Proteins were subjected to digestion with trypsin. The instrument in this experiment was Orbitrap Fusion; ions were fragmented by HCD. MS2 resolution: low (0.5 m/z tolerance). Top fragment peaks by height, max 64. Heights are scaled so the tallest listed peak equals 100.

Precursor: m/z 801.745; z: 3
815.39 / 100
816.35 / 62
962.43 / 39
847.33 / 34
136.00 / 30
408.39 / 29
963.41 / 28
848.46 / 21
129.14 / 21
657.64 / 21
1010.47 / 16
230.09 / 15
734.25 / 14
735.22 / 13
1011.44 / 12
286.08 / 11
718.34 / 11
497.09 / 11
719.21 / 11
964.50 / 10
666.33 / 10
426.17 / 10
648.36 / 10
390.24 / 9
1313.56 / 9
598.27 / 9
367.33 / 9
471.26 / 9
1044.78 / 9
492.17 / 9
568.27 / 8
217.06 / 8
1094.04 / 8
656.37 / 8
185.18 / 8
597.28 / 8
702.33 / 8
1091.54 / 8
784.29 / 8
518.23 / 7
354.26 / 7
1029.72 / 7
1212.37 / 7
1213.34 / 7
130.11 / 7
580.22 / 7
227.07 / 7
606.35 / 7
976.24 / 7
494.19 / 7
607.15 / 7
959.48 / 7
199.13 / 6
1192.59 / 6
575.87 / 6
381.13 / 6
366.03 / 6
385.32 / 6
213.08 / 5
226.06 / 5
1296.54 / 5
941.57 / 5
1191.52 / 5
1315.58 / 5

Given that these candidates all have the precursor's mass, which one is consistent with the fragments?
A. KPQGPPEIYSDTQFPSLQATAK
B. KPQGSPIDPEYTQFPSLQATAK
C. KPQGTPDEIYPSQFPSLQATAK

(A)
Matched b and y fragment ions: 18 for A, 15 for B and 12 for C.

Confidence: 0.99
Peaks accounted for: 136.00: Imm-Y; 226.06: b2; 354.26: b3; 390.24: y4; 408.39: y8^2; 518.23: y5; 598.27: b11-NH3^2 or b11-H2O^2; 648.36: b12-H2O^2; 657.64: b12^2; 718.34: y7; 734.25: b7; 815.39: y8; 816.35: y8 13C; 847.33: b8; 848.46: b8 13C; 962.43: y9; 963.41: y9 13C; 1010.47: b9; 1011.44: b9 13C; 1094.04: b20^2; 1191.52: y11; 1296.54: b12-NH3; 1313.56: b12